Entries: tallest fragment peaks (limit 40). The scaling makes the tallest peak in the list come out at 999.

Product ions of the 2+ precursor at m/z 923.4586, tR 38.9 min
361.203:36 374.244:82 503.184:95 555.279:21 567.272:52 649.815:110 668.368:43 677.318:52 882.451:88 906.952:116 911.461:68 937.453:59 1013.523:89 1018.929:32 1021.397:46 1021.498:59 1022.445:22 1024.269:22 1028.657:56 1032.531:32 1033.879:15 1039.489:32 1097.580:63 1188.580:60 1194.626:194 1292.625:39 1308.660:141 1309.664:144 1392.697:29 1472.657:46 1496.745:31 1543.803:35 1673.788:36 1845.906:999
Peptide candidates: {"FLISSMQENQLHGWR": "90%"}
Monoisotopic mass: 1844.8992 Da
Precursor error: +1.9 ppm
Share of listed intensity explained: 47%
Protein: Vegetatible incompatibility protein HET-E-1 (CCNA_00326, A0A0H3C517)
Position in protein: 187-201
Measured neutral mass: 1844.903 Da
Fragment ions: 361.203: y2, 555.279: y4, 668.368: y5, 1039.489: y8, 649.815: y10^2, 1472.657: y12, 374.244: b3, 1021.498: y8-18, 1845.906: precursor

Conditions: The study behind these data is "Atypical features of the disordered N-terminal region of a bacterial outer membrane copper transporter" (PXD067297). The sample comes from Caulobacter vibrioides NA1000. Conditions of this sample: strain: NA1000; medium: PYE. The digesting enzyme was trypsin. The instrument in this experiment was timsTOF Pro.